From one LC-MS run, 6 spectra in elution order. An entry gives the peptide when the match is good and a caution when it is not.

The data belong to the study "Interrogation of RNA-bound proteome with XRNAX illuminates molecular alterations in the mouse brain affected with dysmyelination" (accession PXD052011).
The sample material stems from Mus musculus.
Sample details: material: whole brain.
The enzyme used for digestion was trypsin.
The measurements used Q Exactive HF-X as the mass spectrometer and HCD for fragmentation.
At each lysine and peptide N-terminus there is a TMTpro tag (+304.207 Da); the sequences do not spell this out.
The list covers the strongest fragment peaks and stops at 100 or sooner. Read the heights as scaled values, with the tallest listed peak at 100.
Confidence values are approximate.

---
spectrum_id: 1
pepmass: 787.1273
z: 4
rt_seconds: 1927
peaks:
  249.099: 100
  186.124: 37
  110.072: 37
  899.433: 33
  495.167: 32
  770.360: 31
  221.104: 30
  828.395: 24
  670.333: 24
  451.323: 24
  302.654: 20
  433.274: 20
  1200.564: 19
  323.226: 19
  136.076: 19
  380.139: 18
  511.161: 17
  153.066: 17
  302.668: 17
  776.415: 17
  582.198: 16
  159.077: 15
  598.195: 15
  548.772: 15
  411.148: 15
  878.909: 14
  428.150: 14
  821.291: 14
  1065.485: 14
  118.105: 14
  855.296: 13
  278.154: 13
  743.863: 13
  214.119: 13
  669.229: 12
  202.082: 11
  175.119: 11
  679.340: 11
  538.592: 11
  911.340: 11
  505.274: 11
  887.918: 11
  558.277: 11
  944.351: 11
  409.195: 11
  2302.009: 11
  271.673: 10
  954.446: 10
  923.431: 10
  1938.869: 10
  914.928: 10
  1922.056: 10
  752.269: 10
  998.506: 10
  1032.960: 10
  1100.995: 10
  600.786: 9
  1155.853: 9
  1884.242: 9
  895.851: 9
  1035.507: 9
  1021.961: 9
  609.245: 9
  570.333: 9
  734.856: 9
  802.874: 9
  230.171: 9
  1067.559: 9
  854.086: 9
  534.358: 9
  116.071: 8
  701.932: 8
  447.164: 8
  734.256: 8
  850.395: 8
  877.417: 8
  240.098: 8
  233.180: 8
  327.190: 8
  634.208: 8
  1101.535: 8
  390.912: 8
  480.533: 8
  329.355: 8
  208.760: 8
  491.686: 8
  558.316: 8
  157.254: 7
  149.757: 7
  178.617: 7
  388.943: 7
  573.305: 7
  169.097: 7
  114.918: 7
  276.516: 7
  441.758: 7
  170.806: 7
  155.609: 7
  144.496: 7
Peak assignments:
mz,ion
110.07,imm(H)
175.12,y1
202.08,GGS internal
505.27,y5
548.77,b9-H2O²⁺
600.79,y12²⁺
670.33,b12-H2O²⁺
679.34,b12²⁺
734.86,b13-H2O²⁺
743.86,b13²⁺
776.42,b5
828.40,y8
878.91,b17-H2O²⁺
887.92,b17²⁺
899.43,y9
923.43,b18²⁺
998.51,y10
1200.56,y12
ID: TSPADHGGSVGSESGGSAVDSVAGEHSVSGR isolated at M+1
ID confidence: 90%
Organism: Mus musculus
Order taken from the database: T1-D5, H6-S12, S14-S17, D20-S21, G24-H26, S27-G30

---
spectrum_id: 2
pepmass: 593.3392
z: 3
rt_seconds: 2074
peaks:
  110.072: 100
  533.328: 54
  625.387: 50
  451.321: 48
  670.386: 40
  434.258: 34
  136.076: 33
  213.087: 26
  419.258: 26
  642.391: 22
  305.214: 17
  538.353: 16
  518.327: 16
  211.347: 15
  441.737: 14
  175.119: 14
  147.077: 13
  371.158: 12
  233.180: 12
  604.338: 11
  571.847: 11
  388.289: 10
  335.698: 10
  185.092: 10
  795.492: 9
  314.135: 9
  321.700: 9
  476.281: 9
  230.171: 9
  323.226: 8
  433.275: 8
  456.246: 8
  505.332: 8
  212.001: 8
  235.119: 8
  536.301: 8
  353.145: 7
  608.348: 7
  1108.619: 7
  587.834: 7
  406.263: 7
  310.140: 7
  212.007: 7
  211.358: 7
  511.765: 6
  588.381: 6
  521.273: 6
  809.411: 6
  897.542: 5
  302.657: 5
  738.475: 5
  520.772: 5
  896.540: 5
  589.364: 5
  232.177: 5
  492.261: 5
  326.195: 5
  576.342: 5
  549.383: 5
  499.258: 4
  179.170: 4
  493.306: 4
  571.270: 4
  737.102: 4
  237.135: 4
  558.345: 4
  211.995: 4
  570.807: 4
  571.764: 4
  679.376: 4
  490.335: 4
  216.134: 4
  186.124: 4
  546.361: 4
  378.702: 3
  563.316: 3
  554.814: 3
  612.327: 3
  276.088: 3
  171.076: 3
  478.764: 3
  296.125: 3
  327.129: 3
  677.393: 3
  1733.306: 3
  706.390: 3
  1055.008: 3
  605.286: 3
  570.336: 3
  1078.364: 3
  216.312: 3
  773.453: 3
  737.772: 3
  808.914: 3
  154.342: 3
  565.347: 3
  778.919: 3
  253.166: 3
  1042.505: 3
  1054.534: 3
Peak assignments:
mz,ion
110.07,imm(H)
185.09,PD-CO internal
213.09,PD internal
235.12,HP internal
237.14,VH internal
296.13,PDT-H2O internal
305.21,cleaved tag
314.14,PDT internal
335.70,b3²⁺
371.16,PDTG internal
406.26,a1
434.26,b1
441.74,b5²⁺
451.32,y1
492.26,b6²⁺
505.33,a2
511.77,b7-H2O²⁺
520.77,b7²⁺
521.27,b7²⁺ 13C
533.33,b2
538.35,y2
554.81,y8²⁺
571.27,PDTGIS internal
625.39,y3
642.39,a3
670.39,b3
738.48,y4
795.49,y5
896.54,y6
897.54,y6 13C
1108.62,y8
ID: Q(+0.98)VHPDTGISSK
ID confidence: 99%
Order taken from the database: P4-D5

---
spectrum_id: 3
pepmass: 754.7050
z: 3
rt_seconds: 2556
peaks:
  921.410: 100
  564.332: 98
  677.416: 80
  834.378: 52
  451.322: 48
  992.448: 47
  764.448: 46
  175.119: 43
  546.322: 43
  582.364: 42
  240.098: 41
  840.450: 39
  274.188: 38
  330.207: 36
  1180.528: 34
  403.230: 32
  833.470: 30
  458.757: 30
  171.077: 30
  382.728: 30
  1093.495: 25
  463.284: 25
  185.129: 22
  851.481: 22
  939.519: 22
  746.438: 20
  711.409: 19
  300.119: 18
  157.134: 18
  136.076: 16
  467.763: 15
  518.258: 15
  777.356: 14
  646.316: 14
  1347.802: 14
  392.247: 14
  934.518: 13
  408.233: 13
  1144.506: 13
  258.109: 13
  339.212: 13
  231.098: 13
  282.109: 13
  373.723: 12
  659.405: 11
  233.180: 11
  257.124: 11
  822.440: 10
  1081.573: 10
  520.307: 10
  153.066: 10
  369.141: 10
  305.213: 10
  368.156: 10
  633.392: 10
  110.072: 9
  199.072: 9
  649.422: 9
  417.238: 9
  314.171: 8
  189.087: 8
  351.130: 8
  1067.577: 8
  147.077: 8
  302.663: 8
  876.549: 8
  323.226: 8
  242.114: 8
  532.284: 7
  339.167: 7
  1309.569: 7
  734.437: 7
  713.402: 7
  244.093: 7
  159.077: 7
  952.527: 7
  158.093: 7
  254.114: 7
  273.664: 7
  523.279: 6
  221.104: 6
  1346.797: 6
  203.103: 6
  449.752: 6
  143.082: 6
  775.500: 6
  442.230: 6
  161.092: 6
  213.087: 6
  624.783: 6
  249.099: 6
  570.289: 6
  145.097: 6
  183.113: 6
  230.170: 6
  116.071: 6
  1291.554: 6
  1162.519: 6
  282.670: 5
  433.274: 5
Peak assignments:
mz,ion
158.09,y1-NH3
159.08,AS internal
161.09,ST-CO internal
171.08,ST-H2O internal
175.12,y1
189.09,ST internal
203.10,TE-CO internal
213.09,TE-H2O internal
231.10,TE internal
244.09,QD internal
274.19,y2
305.21,cleaved tag
392.25,b1
403.23,y3
463.28,b2
518.26,y4
546.32,b3-H2O
564.33,b3
646.32,y5
649.42,a4
659.41,b4-H2O
677.42,b4
746.44,b5-H2O
764.45,b5
777.36,y6
833.47,b6-H2O
834.38,y7
851.48,b6
921.41,y8
934.52,b7-H2O
952.53,b7
992.45,y9
1081.57,b8
1093.50,y10
1162.52,y11-H2O
1180.53,y11
1291.55,y12-H2O
1309.57,y12
ID: SATLSSTESTASGMQDEVR isolated at M+1
ID confidence: 99%
Organism: Mus musculus
Order taken from the database: none

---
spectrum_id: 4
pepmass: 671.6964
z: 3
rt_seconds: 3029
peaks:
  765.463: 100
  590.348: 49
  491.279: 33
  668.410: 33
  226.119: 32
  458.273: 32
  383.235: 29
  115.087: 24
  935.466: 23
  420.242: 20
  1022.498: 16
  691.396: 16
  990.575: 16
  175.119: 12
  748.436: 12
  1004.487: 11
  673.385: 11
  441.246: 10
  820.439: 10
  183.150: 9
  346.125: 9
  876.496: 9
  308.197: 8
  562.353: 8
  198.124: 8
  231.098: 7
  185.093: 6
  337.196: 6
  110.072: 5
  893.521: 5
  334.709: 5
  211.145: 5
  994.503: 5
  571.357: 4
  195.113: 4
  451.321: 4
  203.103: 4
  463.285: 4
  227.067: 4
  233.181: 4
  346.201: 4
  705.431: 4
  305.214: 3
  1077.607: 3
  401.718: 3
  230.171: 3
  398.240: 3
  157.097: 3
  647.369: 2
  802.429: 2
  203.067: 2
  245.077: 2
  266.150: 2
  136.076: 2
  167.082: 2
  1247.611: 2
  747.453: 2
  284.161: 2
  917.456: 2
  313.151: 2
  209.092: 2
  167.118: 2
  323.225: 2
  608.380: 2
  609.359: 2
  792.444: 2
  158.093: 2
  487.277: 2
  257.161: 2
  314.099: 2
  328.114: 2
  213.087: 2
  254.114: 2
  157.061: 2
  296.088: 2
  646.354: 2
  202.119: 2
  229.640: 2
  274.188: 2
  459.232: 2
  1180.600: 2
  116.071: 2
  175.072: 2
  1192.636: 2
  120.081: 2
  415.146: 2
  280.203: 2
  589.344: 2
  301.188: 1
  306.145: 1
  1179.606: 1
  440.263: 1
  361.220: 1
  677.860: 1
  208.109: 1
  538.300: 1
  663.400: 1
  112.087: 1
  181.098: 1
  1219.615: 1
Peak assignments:
mz,ion
112.09,imm(R-NH3)
157.10,SP-CO internal
158.09,y1-NH3
167.08,SP-H2O internal
167.12,PP-CO internal
175.07,DS-CO internal
175.12,y1
183.15,PL-CO internal
185.09,SP internal
195.11,PP internal
198.12,PQ-CO internal
203.07,DS internal
203.10,TE-CO internal
211.15,PL internal
213.09,TE-H2O internal
226.12,PQ internal
227.07,ED-H2O internal
229.64,y4²⁺
231.10,TE internal
245.08,ED internal
257.16,y2-NH3
266.15,PSV-H2O internal
274.19,y2
284.16,PSV internal
305.21,cleaved tag
308.20,PPL internal
313.15,SPQ internal
328.11,TED-H2O internal
334.71,y6²⁺
346.13,TED internal
361.22,y3
383.24,y7²⁺
420.24,b1
440.26,y4-H2O
441.25,y4-NH3
458.27,y4
463.29,a2
487.28,y9-NH3²⁺
491.28,b2
562.35,a3
571.36,y5
590.35,b3
663.40,a4
668.41,y6
673.39,b4-H2O
691.40,b4
747.45,y7-H2O
748.44,y7-NH3
765.46,y7
792.44,a5
802.43,b5-H2O
820.44,b5
876.50,y8-NH3
893.52,y8
917.46,b6-H2O
935.47,b6
990.58,y9
994.50,a7
1004.49,b7-H2O
1022.50,b7
1077.61,y10
1192.64,y11
1219.62,a9
1247.61,b9
ID: DAVTEDSPQPPLPSVR isolated at M+1
ID confidence: 99%
Order taken from the database: none

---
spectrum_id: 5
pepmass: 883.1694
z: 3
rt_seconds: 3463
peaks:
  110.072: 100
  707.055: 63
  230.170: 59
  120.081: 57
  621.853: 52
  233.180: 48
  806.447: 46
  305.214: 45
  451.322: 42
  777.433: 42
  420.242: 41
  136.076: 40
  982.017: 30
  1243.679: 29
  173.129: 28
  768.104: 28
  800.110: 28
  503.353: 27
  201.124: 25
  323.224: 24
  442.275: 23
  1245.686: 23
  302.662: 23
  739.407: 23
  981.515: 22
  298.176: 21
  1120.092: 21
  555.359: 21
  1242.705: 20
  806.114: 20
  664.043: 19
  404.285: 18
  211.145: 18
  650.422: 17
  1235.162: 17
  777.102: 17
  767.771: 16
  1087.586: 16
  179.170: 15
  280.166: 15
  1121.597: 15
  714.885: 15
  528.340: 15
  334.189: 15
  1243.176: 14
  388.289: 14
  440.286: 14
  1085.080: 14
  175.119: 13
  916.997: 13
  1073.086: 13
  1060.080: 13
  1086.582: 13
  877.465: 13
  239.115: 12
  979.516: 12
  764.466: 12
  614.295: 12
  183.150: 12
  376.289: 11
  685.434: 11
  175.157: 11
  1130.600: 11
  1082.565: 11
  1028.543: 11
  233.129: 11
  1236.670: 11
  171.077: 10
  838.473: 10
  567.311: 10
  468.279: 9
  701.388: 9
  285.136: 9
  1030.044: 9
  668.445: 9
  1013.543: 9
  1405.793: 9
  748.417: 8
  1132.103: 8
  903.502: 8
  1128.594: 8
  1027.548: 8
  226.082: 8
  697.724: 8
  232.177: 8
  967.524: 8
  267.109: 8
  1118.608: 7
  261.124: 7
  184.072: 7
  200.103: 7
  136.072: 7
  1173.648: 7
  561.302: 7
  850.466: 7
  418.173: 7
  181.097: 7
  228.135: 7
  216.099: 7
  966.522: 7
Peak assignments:
mz,ion
120.08,imm(F)
305.21,cleaved tag
420.24,b1
528.34,y5
567.31,b2
621.85,b5²⁺
714.89,b7²⁺
1060.08,b10²⁺
1242.71,b5
ID: DFKQDGEKEEPLSIV isolated at M+1
ID confidence: 65%
Alternatives: none of these 35%

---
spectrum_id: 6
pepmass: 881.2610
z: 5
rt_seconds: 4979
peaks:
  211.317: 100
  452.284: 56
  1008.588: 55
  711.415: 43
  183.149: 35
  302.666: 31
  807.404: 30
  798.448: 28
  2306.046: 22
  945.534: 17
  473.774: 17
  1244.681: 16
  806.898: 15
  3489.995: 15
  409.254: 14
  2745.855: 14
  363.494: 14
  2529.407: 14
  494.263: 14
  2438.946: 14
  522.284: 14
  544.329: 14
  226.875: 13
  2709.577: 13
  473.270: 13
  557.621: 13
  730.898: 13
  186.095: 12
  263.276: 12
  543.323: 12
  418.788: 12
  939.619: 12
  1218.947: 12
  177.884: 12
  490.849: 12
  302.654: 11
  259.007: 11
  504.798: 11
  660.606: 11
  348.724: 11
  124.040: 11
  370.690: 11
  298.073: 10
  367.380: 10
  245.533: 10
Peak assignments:
mz,ion
452.28,b1
494.26,PPGLE internal
504.80,y10²⁺
543.32,y5
544.33,y5 13C
711.42,y7
798.45,y8
945.53,b6
1008.59,y10
1244.68,b9
ID: FPPGLEVAEQSSGELGPGNEPAAHSLWDLTPLSPAPLASR isolated at M+3
ID confidence: 50%
Alternatives: FPPGLEVAEQSSGELGPGN(+0.98)EPAAHSLWDLTPLSPAPLASR isolated at M+2 10%; none of these 40%
Either deamidation, or the instrument picked a heavier isotope.